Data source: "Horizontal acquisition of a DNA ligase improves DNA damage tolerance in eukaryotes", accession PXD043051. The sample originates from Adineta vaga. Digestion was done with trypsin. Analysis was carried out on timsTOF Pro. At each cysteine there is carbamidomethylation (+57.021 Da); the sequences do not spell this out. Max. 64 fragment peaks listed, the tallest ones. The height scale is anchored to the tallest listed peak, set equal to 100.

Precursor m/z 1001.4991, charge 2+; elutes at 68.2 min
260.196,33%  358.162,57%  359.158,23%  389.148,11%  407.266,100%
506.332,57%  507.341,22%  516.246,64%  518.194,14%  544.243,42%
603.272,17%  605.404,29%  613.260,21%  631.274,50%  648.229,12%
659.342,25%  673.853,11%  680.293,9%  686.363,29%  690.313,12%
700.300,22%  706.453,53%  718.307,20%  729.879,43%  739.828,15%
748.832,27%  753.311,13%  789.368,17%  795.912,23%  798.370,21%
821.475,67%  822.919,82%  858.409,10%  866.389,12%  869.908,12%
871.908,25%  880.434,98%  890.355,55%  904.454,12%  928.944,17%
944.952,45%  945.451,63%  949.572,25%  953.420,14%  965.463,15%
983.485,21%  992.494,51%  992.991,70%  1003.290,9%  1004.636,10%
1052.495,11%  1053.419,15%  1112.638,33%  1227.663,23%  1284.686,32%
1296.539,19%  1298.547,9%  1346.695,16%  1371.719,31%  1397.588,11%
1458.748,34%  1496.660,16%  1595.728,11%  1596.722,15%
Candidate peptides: unknown
Precursor neutral mass: 2000.984 Da